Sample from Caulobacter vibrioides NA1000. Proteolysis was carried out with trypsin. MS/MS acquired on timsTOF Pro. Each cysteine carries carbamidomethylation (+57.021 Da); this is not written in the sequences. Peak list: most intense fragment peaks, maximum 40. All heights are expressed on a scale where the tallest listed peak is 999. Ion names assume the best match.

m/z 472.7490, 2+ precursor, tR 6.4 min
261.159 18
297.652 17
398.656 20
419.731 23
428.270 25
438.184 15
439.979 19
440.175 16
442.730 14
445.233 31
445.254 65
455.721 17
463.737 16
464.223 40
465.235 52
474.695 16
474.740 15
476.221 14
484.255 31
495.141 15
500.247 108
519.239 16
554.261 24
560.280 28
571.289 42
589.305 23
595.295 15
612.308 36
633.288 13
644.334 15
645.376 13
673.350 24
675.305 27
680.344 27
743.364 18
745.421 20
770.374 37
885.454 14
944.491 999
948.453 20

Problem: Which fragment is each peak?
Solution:
mz,ion
445.25,y4
560.28,y5 +D
675.31,y6 +D
500.25,b4
571.29,b5 +A
770.37,b7 +QA
554.26,b5-NH3
463.74,prec-H2O++
944.49,prec

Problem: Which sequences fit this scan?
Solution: {"RIDDAQAR": "99%"}

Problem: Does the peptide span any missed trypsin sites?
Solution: No cut occurred after R1, so the count is 1.

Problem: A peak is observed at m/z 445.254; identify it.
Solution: The peak at m/z 445.254 is the ion y4, which here means the last 4 residues (AQAR), charge 1+.

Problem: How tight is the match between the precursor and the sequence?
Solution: Theoretical m/z = 472.7490, thus error = -0.1 ppm.